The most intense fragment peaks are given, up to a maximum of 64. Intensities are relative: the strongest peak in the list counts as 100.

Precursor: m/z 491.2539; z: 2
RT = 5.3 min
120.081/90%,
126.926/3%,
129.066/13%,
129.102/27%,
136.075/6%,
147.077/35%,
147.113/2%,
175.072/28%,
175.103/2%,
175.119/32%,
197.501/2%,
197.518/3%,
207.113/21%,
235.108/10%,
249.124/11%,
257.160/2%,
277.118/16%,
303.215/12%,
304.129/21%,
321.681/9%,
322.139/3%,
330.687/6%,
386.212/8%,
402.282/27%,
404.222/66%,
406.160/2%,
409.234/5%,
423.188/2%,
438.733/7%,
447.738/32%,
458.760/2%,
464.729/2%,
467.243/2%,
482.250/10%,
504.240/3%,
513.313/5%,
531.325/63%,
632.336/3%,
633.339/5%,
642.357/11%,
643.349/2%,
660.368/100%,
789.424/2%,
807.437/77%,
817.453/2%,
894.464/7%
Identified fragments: 175.119 (y1 +R); 303.215 (y2 +K); 402.282 (y3 +V); 531.325 (y4 +E); 660.368 (y5 +E); 330.687 (y5++); 807.437 (y6 +F); 404.222 (y6++); 894.464 (y7 +S); 447.738 (y7++); 175.072 (b2 +SS); 322.139 (b3 +F); 513.313 (y4-H2O); 257.160 (y4-H2O++); 642.357 (y5-H2O); 321.681 (y5-H2O++); 789.424 (y6-H2O); 438.733 (y7-H2O++); 304.129 (b3-H2O); 147.077 (a2); 482.250 (prec-H2O++); 207.113 (int. SF-CO); 235.108 (int. SF); 249.124 (int. FE-CO); 277.118 (int. FE); 406.160 (int. FEE); 120.081 (immonium F)
Candidate: SSFEEVKR, probability 0.99
Mods: none
Formula: C42H68N12O15
Matched intensity: 88%
Cleavages seen: 7 of 7
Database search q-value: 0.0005
From protein: Ras-like protein RAS2 (RAS2, A0A2B4SIK4)
Position in protein: 95-102
Taxon: Stylophora pistillata
Observed mass: 980.493 Da
Order taken from the database: none

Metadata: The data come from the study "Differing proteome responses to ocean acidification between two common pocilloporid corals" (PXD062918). Material from Stylophora pistillata was analysed. Recorded for this sample: material: whole body tissue; treatment: seawater pCO2 ~940 ppm; time: 62 days; medium: seawater at 28 C; method: Q Exactive HF, label-free. Proteins were digested with trypsin. Fragmented by HCD.